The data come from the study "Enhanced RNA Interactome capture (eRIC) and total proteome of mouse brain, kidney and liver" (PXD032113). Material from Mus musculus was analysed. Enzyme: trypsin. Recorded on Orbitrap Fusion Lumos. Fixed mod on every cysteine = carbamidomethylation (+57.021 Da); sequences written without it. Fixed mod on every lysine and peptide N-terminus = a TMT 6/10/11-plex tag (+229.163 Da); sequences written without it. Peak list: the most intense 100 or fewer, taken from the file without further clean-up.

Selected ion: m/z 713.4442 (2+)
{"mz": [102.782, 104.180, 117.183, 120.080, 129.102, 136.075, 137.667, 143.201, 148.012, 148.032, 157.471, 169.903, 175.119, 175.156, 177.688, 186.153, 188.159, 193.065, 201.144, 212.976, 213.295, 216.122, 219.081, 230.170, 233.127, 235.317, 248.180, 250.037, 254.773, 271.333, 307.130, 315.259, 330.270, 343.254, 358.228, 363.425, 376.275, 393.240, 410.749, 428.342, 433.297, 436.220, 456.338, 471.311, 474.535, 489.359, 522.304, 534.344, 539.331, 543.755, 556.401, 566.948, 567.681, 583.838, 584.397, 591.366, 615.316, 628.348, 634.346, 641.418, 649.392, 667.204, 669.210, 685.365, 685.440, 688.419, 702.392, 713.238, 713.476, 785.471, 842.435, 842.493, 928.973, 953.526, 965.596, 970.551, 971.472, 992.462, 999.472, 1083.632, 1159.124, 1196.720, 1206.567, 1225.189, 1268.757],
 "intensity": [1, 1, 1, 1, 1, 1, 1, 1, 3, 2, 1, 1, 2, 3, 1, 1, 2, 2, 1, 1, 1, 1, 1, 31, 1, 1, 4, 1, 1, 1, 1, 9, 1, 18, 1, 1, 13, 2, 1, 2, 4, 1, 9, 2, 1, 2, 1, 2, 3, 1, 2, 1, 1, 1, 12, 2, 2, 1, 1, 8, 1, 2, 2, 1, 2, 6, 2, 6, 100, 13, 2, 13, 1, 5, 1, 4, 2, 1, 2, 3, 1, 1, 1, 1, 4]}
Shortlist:
1. LIQGPPGTGK	95%
2. IIQGPPGTGK	5%
These differ only by I and L, which have the same mass.
Mods: only the fixed ones | Formula: C59[13C]8H114N14[15N]2O17 | Calculated mass: 1424.8757 Da | Mass error: -1.3 ppm | Order not shown by the fragments: none
Matched peaks for the leading candidate: 230.170 (tag ion); 315.259 (a1); 343.254 (b1); 376.275 (y1); 393.240 (y6 2+); 428.342 (a2); 433.297 (y2); 456.338 (b2); 534.344 (y3); 556.401 (a3); 584.397 (b3); 591.366 (y4); 641.418 (b4); 688.419 (y5); 785.471 (y6); 842.493 (y7); 953.526 (y8-NH3); 970.551 (y8); 1083.632 (y9)